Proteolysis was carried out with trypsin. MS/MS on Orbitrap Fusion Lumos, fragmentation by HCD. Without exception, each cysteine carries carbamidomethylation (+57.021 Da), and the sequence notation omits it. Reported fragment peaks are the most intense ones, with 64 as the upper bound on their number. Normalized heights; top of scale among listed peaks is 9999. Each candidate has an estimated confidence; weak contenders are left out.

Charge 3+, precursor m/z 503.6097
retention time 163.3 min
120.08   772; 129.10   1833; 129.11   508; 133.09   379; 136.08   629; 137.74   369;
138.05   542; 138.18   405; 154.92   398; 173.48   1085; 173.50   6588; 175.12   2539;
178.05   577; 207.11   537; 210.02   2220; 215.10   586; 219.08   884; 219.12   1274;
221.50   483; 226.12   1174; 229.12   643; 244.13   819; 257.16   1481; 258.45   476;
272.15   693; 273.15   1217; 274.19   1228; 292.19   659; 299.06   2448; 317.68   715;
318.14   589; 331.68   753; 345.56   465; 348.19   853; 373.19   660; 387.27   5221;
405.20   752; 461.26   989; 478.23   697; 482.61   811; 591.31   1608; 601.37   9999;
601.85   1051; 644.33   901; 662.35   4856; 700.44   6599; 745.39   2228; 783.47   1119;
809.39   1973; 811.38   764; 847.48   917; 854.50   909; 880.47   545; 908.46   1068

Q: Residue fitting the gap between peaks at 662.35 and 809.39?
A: The spacing of 147.04 matches methionine (M) with oxidation, whose residue mass is 147.04.

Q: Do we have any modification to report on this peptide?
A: Yes - oxidation on M7.

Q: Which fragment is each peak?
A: {"imm F": 120.08, "y1": 175.12, "int. VD": 215.10, "int. AM(ox)": 219.08, "b2-H2O": 226.12, "int. DI": 229.12, "b2": 244.13, "y2-NH3": 257.16, "y2": 274.19, "b6++": 331.68, "int. SFL": 348.19, "y3": 387.27, "b7++": 405.20, "b4": 478.23, "b5": 591.31, "y5": 601.37, "b6": 662.35, "y6": 700.44, "b7-CH4SO": 745.39, "y7-CH4SO": 783.47, "b7": 809.39, "y7": 847.48, "b8": 908.46}

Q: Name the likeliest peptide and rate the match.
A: DKSFLAM(ox)VVDIVR (99%)